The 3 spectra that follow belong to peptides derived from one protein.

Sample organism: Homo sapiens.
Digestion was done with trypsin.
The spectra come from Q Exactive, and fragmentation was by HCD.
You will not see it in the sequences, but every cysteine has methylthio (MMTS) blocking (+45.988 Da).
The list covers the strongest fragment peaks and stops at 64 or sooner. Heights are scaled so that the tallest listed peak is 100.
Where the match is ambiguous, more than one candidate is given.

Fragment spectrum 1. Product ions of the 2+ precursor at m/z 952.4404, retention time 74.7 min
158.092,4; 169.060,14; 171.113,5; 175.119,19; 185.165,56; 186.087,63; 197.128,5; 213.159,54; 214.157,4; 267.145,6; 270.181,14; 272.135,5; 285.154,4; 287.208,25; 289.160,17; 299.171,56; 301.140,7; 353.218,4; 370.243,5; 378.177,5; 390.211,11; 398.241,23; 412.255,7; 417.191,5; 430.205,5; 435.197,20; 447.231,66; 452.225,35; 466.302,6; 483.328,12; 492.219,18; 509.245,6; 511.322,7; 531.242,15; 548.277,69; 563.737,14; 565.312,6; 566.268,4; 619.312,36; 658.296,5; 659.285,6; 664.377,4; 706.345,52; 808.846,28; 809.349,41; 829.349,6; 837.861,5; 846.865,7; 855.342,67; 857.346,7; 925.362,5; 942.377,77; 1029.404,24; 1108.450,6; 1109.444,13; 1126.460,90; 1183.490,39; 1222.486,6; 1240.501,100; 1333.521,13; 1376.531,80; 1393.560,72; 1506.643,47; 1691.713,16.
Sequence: VLGQLH[+15.9949]GGPSSCSATGTNR
Confidence: strong, 90%
Ion assignments:
158.092,4 (y1-NH3); 169.060,14 (unknown); 171.113,5 (int(LG)); 175.119,19 (y1); 185.165,56 (a2); 186.087,63 (int(GQ)); 197.128,5 (unknown); 213.159,54 (b2); 214.157,4 (unknown); 267.145,6 (int(LH[+15.9949])); 270.181,14 (b3); 272.135,5 (y2-NH3); 285.154,4 (unknown); 287.208,25 (unknown); 289.160,17 (y2); 299.171,56 (int(LGQ)); 301.140,7 (unknown); 353.218,4 (unknown); 370.243,5 (a4); 378.177,5 (unknown); 390.211,11 (y3); 398.241,23 (b4); 412.255,7 (int(LGQL)); 417.191,5 (unknown); 430.205,5 (y4-NH3); 435.197,20 (unknown); 447.231,66 (y4); 452.225,35 (int(GQLH[+15.9949])); 466.302,6 (unknown); 483.328,12 (a5); 492.219,18 (unknown); 509.245,6 (unknown); 511.322,7 (b5); 531.242,15 (unknown); 548.277,69 (y5); 563.737,14 (y11^2+); 565.312,6 (unknown); 566.268,4 (unknown); 619.312,36 (y6); 658.296,5 (unknown); 659.285,6 (unknown); 664.377,4 (b6); 706.345,52 (y7); 808.846,28 (y16-H2O^2+); 809.349,41 (y16-NH3^2+); 829.349,6 (unknown); 837.861,5 (y17-NH3^2+); 846.865,7 (unknown); 855.342,67 (y8); 857.346,7 (unknown); 925.362,5 (y9-NH3); 942.377,77 (y9); 1029.404,24 (y10); 1108.450,6 (y11-H2O); 1109.444,13 (y11-NH3); 1126.460,90 (y11); 1183.490,39 (y12); 1222.486,6 (y13-H2O); 1240.501,100 (y13); 1333.521,13 (unknown); 1376.531,80 (y14-NH3); 1393.560,72 (y14); 1506.643,47 (y15); 1691.713,16 (y17).

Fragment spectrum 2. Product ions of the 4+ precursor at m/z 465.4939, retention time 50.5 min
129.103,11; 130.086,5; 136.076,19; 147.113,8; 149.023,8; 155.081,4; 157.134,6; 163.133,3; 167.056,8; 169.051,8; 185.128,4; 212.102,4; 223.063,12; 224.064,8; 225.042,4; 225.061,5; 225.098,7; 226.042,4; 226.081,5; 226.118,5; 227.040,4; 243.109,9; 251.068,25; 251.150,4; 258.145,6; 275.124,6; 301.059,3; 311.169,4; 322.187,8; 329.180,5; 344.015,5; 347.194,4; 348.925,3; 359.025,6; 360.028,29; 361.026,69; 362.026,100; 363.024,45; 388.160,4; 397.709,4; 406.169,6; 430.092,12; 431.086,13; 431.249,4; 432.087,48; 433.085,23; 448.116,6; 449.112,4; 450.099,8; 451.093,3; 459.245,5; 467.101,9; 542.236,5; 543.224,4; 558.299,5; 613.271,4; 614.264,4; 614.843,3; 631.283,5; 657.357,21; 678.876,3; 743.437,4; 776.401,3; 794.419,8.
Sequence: QNYPGAIAIHHPNVAEK
Confidence: very strong, 99%
Ion assignments:
129.103,11 (y1-H2O); 130.086,5 (y1-NH3); 136.076,19 (imm. Y); 147.113,8 (y1); 149.023,8 (unknown); 155.081,4 (unknown); 157.134,6 (unknown); 163.133,3 (unknown); 167.056,8 (unknown); 169.051,8 (unknown); 185.128,4 (unknown); 212.102,4 (unknown); 223.063,12 (unknown); 224.064,8 (unknown); 225.042,4 (unknown); 225.061,5 (unknown); 225.098,7 (b2-H2O); 226.042,4 (unknown); 226.081,5 (b2-NH3); 226.118,5 (int(PGA)); 227.040,4 (unknown); 243.109,9 (b2); 251.068,25 (unknown); 251.150,4 (unknown); 258.145,6 (y2-H2O); 275.124,6 (unknown); 301.059,3 (unknown); 311.169,4 (int(PNV)); 322.187,8 (int(AIH)); 329.180,5 (y6^2+); 344.015,5 (unknown); 347.194,4 (y3); 348.925,3 (unknown); 359.025,6 (unknown); 360.028,29 (unknown); 361.026,69 (unknown); 362.026,100 (unknown); 363.024,45 (unknown); 388.160,4 (b3-H2O); 397.709,4 (y7^2+); 406.169,6 (b3); 430.092,12 (unknown); 431.086,13 (unknown); 431.249,4 (unknown); 432.087,48 (unknown); 433.085,23 (unknown); 448.116,6 (unknown); 449.112,4 (unknown); 450.099,8 (unknown); 451.093,3 (unknown); 459.245,5 (int(AIHH)); 467.101,9 (unknown); 542.236,5 (b5-H2O); 543.224,4 (b5-NH3); 558.299,5 (y10^2+); 613.271,4 (b6-H2O); 614.264,4 (b6-NH3); 614.843,3 (y11^2+); 631.283,5 (b6); 657.357,21 (y6); 678.876,3 (y13^2+); 743.437,4 (unknown); 776.401,3 (y7-H2O); 794.419,8 (y7).

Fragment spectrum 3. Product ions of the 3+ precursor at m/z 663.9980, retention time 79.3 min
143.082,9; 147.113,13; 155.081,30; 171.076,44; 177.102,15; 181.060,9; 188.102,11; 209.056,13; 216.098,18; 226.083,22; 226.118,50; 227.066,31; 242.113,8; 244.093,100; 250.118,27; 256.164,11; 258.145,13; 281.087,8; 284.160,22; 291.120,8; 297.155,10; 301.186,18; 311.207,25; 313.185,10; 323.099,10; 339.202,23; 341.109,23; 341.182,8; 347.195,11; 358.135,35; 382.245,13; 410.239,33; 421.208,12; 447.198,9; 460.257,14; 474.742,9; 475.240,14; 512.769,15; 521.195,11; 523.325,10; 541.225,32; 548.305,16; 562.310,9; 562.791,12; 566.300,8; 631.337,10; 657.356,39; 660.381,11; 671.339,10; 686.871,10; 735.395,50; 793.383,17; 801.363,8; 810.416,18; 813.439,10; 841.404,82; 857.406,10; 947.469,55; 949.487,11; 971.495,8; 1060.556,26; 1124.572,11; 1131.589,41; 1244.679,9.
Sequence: DQNYPGAIAIHH[+15.9949]PNVAEK
Confidence: strong, 85%
Ion assignments:
143.082,9 (unknown); 147.113,13 (y1); 155.081,30 (int(PG)); 171.076,44 (unknown); 177.102,15 (unknown); 181.060,9 (unknown); 188.102,11 (unknown); 209.056,13 (unknown); 216.098,18 (a2); 226.083,22 (b2-H2O); 226.118,50 (int(PGA)); 227.066,31 (b2-NH3); 242.113,8 (unknown); 244.093,100 (b2); 250.118,27 (unknown); 256.164,11 (int(AIA)); 258.145,13 (y2-H2O); 281.087,8 (unknown); 284.160,22 (unknown); 291.120,8 (int(HH[+15.9949])); 297.155,10 (unknown); 301.186,18 (unknown); 311.207,25 (unknown); 313.185,10 (int(GAIA)); 323.099,10 (unknown); 339.202,23 (int(PGAI)); 341.109,23 (b3-NH3); 341.182,8 (unknown); 347.195,11 (y3); 358.135,35 (b3); 382.245,13 (unknown); 410.239,33 (int(PGAIA)); 421.208,12 (unknown); 447.198,9 (unknown); 460.257,14 (unknown); 474.742,9 (unknown); 475.240,14 (int(AIHH[+15.9949])); 512.769,15 (unknown); 521.195,11 (b4); 523.325,10 (int(PGAIAI)); 541.225,32 (unknown); 548.305,16 (unknown); 562.310,9 (unknown); 562.791,12 (unknown); 566.300,8 (y10^2+); 631.337,10 (unknown); 657.356,39 (y6); 660.381,11 (unknown); 671.339,10 (unknown); 686.871,10 (y13^2+); 735.395,50 (y14^2+); 793.383,17 (y7-NH3); 801.363,8 (unknown); 810.416,18 (y7); 813.439,10 (unknown); 841.404,82 (unknown); 857.406,10 (unknown); 947.469,55 (y8); 949.487,11 (unknown); 971.495,8 (unknown); 1060.556,26 (y9); 1124.572,11 (unknown); 1131.589,41 (y10); 1244.679,9 (y11).

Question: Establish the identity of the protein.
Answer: Protease 1 (P15636, Achromobacter lyticus).

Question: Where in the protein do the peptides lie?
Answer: DQNYPGAIAIHHPNVAEK (343-360), QNYPGAIAIHHPNVAEK (344-360), VLGQLHGGPSSCSATGTNR (410-428).

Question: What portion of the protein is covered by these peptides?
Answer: Residue count: 37 covered of 653 total (6%).